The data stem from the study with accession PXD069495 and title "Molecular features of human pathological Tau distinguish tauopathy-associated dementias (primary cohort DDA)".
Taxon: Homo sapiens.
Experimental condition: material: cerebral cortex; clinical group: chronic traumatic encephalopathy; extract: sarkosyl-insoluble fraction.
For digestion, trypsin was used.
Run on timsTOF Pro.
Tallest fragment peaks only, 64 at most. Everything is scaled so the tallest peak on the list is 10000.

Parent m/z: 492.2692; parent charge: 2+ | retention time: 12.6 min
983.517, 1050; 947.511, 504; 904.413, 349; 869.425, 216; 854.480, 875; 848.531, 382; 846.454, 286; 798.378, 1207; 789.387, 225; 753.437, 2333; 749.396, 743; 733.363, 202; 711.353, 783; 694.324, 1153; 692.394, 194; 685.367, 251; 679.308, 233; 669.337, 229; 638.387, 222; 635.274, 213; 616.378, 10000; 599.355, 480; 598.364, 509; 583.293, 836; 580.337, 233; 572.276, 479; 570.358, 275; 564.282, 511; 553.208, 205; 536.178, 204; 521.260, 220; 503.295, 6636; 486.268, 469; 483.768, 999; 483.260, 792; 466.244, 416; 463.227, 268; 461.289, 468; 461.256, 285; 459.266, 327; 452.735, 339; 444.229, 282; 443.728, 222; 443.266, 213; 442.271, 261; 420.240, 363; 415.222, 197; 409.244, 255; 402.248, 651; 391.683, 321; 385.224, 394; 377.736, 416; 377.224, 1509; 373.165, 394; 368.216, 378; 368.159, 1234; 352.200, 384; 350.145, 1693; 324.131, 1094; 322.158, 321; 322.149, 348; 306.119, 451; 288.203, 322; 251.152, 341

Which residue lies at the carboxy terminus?
R, arginine.

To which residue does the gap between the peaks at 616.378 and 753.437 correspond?
Gap: 137.059 | Match: histidine (H) | Residue mass: 137.059

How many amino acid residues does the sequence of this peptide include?
Residue count: 8.

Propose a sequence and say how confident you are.
ETHLTNLR 99%

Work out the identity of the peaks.
288.203 = y(2), 402.248 = y(3), 503.295 = y(4), 616.378 = y(5), 753.437 = y(6), 377.224 = y(6)^2, 854.480 = y(7), 368.159 = b(3), 385.224 = y(3)-NH3, 486.268 = y(4)-NH3, 598.364 = y(5)-H2O, 599.355 = y(5)-NH3, 368.216 = y(6)-H2O^2, 350.145 = b(3)-H2O, 463.227 = b(4)-H2O, 564.282 = b(5)-H2O, 679.308 = b(6)-NH3, 483.260 = parent-H2O^2, 251.152 = HL internal, 352.200 = THL internal, 466.244 = HLTN internal